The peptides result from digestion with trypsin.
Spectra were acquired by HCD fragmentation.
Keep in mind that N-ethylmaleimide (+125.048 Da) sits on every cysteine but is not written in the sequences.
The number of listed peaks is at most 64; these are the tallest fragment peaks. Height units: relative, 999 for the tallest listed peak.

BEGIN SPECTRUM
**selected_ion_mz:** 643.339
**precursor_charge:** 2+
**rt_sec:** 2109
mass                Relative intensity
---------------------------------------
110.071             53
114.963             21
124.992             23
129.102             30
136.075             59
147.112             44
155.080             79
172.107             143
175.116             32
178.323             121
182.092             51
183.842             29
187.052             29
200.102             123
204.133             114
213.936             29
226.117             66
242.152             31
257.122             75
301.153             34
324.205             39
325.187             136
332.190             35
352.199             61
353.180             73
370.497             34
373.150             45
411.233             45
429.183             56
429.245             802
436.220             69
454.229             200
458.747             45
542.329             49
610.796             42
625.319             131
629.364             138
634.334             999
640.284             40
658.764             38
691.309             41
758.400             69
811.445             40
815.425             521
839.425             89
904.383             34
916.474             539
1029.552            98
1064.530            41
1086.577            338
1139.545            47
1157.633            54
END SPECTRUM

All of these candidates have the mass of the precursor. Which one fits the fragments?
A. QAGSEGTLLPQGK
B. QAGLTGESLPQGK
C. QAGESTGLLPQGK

B
Per candidate, the matched b and y ions number 10 for A, 15 for B and 10 for C.

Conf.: 0.99
Fragment matches: y1-18 at 129.102, y1 at 147.112, a2 at 172.107, b2-18 at 182.092, b2 at 200.102, y2 at 204.133, int. PQ at 226.117, int. AGL at 242.152, b3 at 257.122, y3 at 332.190, b4-18 at 352.199, b4-17 at 353.180, y4-18 at 411.233, y4 at 429.245, b5-17 at 454.229, y9^2 at 458.747, y5 at 542.329, y6 at 629.364, p-18^2 at 634.334, b7-17 at 640.284, y7 at 758.400, y8 at 815.425, b9-18 at 839.425, y9 at 916.474, y10 at 1029.552, b11-18 at 1064.530, y11 at 1086.577, y12 at 1157.633